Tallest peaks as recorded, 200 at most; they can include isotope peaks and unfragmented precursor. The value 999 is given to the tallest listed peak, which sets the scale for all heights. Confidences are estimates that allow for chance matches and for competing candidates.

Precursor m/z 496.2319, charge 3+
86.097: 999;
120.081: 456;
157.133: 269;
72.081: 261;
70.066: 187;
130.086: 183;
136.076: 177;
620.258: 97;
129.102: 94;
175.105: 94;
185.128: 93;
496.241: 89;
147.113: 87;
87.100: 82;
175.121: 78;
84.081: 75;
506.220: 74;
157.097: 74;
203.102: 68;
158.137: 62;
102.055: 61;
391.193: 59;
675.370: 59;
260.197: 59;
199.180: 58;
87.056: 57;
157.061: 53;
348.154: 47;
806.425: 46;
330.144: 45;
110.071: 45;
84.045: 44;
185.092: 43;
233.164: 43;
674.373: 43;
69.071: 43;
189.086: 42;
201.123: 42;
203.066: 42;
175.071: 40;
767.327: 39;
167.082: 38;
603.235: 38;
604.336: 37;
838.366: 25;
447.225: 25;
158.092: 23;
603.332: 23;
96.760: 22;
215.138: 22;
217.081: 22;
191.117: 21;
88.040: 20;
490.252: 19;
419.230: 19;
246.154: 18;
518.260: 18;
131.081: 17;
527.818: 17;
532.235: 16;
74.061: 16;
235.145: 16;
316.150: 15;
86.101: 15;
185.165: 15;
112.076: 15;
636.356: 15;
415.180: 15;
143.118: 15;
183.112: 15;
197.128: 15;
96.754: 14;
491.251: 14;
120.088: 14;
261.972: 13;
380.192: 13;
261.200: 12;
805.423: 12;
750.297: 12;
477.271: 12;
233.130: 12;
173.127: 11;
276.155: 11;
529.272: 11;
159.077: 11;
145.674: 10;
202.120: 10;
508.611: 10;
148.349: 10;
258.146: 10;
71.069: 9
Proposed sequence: TTPSYVAFNDSER (0.99)
Molecular formula: C64H95N17O24
Monoisotopic mass: 1485.6736 Da
Mass error: +0.2 ppm
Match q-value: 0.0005
Residues the ladder does not order: P3-V6, S11-E12
Matched peaks:
175.121,y1
391.193,y3
506.220,y4
620.258,y5
767.327,y6
838.366,y7
203.102,b2
158.092,y1-NH3
603.235,y5-NH3
750.297,y6-NH3
185.092,b2-H2O
532.235,b5-H2O
74.061,a1
175.105,a2
330.144,PSY-H2O internal
348.154,PSY internal
447.225,PSYV internal
518.260,PSYVA internal
70.066,immonium P
72.081,immonium V
84.045,immonium E-H2O
87.056,immonium N
88.040,immonium D
102.055,immonium E
120.081,immonium F
136.076,immonium Y
71.069,immonium P 13C
Probably mixed in: SDIAIDDIK, 2+, precursor 495.26. Ions: y1 147.113, b2 203.066, y2 260.197, b3 316.150, y4 490.252, y5 603.332, y6 674.373

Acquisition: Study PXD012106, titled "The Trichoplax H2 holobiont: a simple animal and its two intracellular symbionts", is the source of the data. Organism(s): Trichoplax sp. H2. Conditions of this sample: material: whole animals. Proteolytic enzyme: trypsin. Instrument: Q Exactive, HCD.